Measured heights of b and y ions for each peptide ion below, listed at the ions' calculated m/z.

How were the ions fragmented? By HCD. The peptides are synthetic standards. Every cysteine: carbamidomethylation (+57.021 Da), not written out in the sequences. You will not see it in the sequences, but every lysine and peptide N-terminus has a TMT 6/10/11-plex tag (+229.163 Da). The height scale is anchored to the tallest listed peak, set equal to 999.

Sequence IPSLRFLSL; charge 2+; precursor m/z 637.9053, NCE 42
m=132.102 h=70 [y1]
m=219.134 h=180 [y2]
m=343.254 h=999 [b1]
m=398.766 h=290 [b5(2+)]
m=440.307 h=20 [b2]
m=472.300 h=50 [b6(2+)]
m=527.339 h=220 [b3]
m=528.842 h=40 [b7(2+)]
m=572.358 h=60 [b8(2+)]
m=635.388 h=50 [y5]
m=640.423 h=90 [b4]
m=748.472 h=30 [y6]
m=835.504 h=40 [y7]
m=932.556 h=689 [y8]

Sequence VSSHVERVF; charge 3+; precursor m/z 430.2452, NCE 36
m=166.086 h=60 [y1]
m=265.155 h=40 [y2]
m=320.684 h=180 [b4(2+)]
m=329.239 h=240 [b1]
m=370.219 h=20 [b5(2+)]
m=393.716 h=80 [y6(2+)]
m=416.271 h=509 [b2]
m=421.256 h=150 [y3]
m=434.740 h=40 [b6(2+)]
m=480.749 h=10 [y8(2+)]
m=503.303 h=999 [b3]
m=512.790 h=20 [b7(2+)]
m=550.298 h=539 [y4]
m=640.362 h=150 [b4]
m=649.367 h=829 [y5]
m=786.426 h=80 [y6]
m=868.473 h=10 [b6]
m=873.458 h=20 [y7]
m=960.490 h=60 [y8]

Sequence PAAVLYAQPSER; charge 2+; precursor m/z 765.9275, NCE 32
m=175.119 h=859 [y1]
m=304.162 h=70 [y2]
m=327.223 h=50 [b1]
m=391.194 h=30 [y3]
m=398.260 h=689 [b2]
m=469.297 h=999 [b3]
m=488.246 h=500 [y4]
m=568.366 h=969 [b4]
m=616.305 h=140 [y5]
m=681.450 h=909 [b5]
m=687.342 h=270 [y6]
m=844.513 h=470 [b6]
m=850.405 h=460 [y7]
m=915.550 h=460 [b7]
m=963.489 h=539 [y8]
m=1043.609 h=460 [b8]
m=1062.558 h=350 [y9]
m=1133.595 h=300 [y10]
m=1204.632 h=190 [y11]
m=1356.736 h=110 [b11]